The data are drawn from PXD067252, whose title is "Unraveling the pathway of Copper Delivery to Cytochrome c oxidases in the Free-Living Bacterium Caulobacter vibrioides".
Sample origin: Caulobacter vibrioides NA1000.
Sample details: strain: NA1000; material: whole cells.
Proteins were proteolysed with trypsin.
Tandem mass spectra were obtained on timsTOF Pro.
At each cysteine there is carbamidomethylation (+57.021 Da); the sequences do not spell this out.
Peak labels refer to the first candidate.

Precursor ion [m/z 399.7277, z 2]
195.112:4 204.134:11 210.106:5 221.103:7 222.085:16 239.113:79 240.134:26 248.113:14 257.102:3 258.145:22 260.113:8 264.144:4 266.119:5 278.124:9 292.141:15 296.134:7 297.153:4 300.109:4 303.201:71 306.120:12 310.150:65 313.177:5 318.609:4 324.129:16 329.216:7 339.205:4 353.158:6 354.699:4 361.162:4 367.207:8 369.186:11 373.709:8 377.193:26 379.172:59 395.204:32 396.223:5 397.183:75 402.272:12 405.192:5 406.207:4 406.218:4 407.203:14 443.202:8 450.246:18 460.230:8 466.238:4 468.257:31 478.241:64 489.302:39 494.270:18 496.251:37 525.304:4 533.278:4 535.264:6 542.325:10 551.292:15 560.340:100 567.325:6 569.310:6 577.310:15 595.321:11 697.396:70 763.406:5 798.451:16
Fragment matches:
204.134	y2 +GK
303.201	y3 +V
402.272	y4 +V
489.302	y5 +S
560.340	y6 +A
697.396	y7 +H
239.113	b2 +TH
310.150	b3 +A
397.183	b4 +S
496.251	b5 +V
595.321	b6 +V
542.325	y6-H2O
221.103	b2-H2O
292.141	b3-H2O
379.172	b4-H2O
478.241	b5-H2O
577.310	b6-H2O
369.186	a4
468.257	a5
567.325	a6
240.134	internal-ASV-H2O
258.145	internal-ASV
278.124	internal-HAS-H2O
296.134	internal-HAS
395.204	internal-HASV
Possible identities:
* THASVVGK - very high
Modified residues: none
Formula: C34H59N11O11
Theoretical neutral mass: 797.4396 Da
Precursor error: +1.6 ppm
Bonds covered: 6 of 7
Taxon: Caulobacter vibrioides
Neutral mass: 797.441 Da